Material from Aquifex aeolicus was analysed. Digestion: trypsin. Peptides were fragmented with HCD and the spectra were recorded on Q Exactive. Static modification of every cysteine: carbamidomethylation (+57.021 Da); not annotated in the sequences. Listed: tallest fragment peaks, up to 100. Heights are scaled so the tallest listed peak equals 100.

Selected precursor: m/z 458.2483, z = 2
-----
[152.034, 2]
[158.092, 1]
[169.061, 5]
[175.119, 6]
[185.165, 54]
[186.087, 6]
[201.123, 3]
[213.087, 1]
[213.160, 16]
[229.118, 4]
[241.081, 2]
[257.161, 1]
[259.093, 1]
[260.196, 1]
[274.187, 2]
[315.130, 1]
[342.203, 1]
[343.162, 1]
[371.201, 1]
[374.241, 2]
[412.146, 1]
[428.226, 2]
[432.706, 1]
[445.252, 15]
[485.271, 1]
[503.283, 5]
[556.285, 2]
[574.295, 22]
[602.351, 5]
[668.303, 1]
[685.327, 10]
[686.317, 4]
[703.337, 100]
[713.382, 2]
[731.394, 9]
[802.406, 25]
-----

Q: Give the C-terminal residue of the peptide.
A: R, arginine.

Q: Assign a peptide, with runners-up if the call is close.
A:
  IVEEGNVR (confidence 0.99)

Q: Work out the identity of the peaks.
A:
  158.092 y1-NH3+
  175.119 y1+
  185.165 a2+
  201.123 int. VE-CO
  213.160 b2+
  229.118 int. VE
  241.081 int. EE-H2O
  257.161 y2-NH3+
  259.093 int. EE
  274.187 y2+
  342.203 b3+
  371.201 y3-NH3+
  428.226 y4-NH3+
  445.252 y4+
  556.285 y5-H2O+
  574.295 y5+
  685.327 y6-H2O+
  686.317 y6-NH3+
  703.337 y6+
  802.406 y7+

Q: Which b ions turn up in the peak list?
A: b2 and b3.

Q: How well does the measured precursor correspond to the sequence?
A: Theory gives m/z 458.2483; the error is then -0.1 ppm.